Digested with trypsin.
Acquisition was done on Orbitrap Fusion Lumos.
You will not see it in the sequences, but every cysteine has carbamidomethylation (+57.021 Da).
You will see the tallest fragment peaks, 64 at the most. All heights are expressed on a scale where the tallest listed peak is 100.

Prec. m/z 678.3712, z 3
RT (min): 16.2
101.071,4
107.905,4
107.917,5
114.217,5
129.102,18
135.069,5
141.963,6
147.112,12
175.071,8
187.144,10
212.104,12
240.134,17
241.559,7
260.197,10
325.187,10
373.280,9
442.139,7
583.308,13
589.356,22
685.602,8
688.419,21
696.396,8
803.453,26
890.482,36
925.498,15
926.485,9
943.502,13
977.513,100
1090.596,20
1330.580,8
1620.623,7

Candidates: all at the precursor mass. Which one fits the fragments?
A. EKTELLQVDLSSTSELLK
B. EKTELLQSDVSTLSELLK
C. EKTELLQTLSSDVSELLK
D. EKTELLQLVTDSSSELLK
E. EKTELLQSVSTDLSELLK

Answer C: EKTELLQTLSSDVSELLK.

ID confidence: secure, 99%
Matched peaks:
Imm-Q 101.071
y1-H2O 129.102
y1 147.112
int. SS 175.071
y3++ 187.144
b2-H2O 240.134
y2 260.197
y3 373.280
b5-H2O 583.308
y5 589.356
y6 688.419
b6-H2O 696.396
y7 803.453
y8 890.482
b8-H2O 925.498
b8-NH3 926.485
b8 943.502
y9 977.513
y10 1090.596